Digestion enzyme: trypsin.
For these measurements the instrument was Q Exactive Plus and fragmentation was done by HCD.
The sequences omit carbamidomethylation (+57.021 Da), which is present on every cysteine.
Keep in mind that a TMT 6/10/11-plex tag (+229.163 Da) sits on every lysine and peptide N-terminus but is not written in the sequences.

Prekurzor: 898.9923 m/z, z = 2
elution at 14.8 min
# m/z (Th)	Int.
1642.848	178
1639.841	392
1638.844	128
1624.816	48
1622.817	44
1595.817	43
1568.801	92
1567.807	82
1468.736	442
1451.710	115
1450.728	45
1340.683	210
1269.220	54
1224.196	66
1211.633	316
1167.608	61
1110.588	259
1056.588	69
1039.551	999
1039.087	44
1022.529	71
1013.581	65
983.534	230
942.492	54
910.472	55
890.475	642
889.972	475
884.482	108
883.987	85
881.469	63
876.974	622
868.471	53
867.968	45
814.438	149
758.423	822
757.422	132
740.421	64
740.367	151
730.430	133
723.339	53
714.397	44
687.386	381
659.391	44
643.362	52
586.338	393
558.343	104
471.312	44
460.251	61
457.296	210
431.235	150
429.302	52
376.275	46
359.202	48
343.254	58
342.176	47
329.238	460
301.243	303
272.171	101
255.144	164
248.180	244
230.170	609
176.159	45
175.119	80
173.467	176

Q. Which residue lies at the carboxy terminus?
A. R = arginine.

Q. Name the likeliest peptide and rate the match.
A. VQETAPQGPSLTSPR - 0.90

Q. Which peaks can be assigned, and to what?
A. y(1) 175.119, y(2) 272.171, y(3) 359.202, y(4) 460.251, y(7) 757.422, y(8) 814.438, y(9) 942.492, y(10) 1039.551, y(11) 1110.588, y(12) 1211.633, y(13) 1340.683, y(14) 1468.736, b(1) 329.238, b(2) 457.296, b(3) 586.338, b(4) 687.386, b(5) 758.423, b(7) 983.534, y(2)-NH3 255.144, y(3)-NH3 342.176, y(14)-H2O 1450.728, y(14)-NH3 1451.710, a(1) 301.243, a(2) 429.302, a(3) 558.343, a(4) 659.391, a(5) 730.430, precursor-NH3 2+ 890.475, whole tag 230.170

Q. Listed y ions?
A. y1, y2, y3, y4, y7, y8, y9, y10, y11, y12, y13 and y14.